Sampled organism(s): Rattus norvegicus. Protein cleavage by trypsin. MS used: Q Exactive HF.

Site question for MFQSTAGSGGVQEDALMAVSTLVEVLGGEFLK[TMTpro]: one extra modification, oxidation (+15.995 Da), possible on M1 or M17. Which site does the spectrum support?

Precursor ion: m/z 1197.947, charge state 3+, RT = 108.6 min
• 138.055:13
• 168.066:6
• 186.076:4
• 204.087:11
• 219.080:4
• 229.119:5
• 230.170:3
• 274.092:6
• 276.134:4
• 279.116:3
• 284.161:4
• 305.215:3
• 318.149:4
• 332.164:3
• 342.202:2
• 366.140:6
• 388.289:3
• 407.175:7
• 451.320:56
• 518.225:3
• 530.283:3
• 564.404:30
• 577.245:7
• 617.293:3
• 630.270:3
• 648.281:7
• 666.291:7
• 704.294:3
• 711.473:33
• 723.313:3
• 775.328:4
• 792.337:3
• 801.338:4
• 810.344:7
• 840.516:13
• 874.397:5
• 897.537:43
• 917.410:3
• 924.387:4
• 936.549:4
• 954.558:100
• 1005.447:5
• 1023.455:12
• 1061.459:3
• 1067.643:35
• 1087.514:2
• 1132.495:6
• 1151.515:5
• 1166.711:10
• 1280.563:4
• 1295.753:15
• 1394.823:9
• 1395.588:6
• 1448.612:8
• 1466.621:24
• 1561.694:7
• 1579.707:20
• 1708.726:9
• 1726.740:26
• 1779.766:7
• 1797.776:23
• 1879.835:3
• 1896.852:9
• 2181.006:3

b11 at 1023.455, b15 at 1466.621 and b16 at 1579.707 will fit M17 but will not fit M1. MFQSTAGSGGVQEDALM[Oxidation]AVSTLVEVLGGEFLK[TMTpro], modified at M17.

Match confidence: 0.99
Peak annotations: M[Oxidation]A internal = 219.080; VE internal = 229.119; FQ internal = 276.134; b2 = 279.116; tag ion = 305.215; M[Oxidation]AV internal = 318.149; ALM[Oxidation] internal = 332.164; LVE internal = 342.202; b3 = 407.175; y1 = 451.320; y2 = 564.404; b5-H2O = 577.245; b6-H2O = 648.281; b6 = 666.291; y3 = 711.473; b7 = 723.313; b8-H2O = 792.337; b8 = 810.344; y4 = 840.516; y5 = 897.537; b10 = 924.387; y6-H2O = 936.549; y6 = 954.558; b11-H2O = 1005.447; b11 = 1023.455; y7 = 1067.643; b12 = 1151.515; y8 = 1166.711; b13 = 1280.563; y9 = 1295.753; y10 = 1394.823; b14 = 1395.588; b15-H2O = 1448.612; b15 = 1466.621; b16-H2O = 1561.694; b16 = 1579.707; b17-H2O = 1708.726; b17 = 1726.740; b18-H2O = 1779.766; b18 = 1797.776; b19-NH3 = 1879.835; b19 = 1896.852